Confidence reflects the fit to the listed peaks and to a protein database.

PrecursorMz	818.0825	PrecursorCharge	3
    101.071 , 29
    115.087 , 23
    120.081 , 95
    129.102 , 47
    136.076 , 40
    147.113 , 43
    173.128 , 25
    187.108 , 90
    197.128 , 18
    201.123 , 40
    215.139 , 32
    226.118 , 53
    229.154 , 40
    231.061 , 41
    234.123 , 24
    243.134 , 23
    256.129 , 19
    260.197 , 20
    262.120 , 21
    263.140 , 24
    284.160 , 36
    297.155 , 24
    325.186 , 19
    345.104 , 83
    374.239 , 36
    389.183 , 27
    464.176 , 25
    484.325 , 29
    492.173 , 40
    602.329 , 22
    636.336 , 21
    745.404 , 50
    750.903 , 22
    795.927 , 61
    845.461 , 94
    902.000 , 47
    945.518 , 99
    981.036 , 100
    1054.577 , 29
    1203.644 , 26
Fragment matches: 120.08 = immonium F; 129.10 = y1-H2O; 147.11 = y1; 173.13 = int(SI-CO); 201.12 = int(SI); 231.06 = b2; 234.12 = int(NF-CO); 260.20 = y2; 262.12 = int(NF); 345.10 = b3; 374.24 = y3; 464.18 = a4; 492.17 = b4; 636.34 = y5; 745.40 = y13 2+; 795.93 = y14 2+; 845.46 = y15 2+; 902.00 = y16 2+; 945.52 = y17 2+; 981.04 = y18 2+; 1054.58 = y19 2+
Top candidate: DDNFASIVTGVEEGRLIFDNLK (99%)
Mods: none
Monoisotopic mass: 2451.2282 Da
Neutral mass: 2451.226 Da
Specificity: one end was not made by the enzyme

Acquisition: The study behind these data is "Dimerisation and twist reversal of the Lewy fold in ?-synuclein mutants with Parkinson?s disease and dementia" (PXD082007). In terms of species, the sample is from Homo sapiens. The sample was digested using trypsin. How were the ions fragmented? By HCD.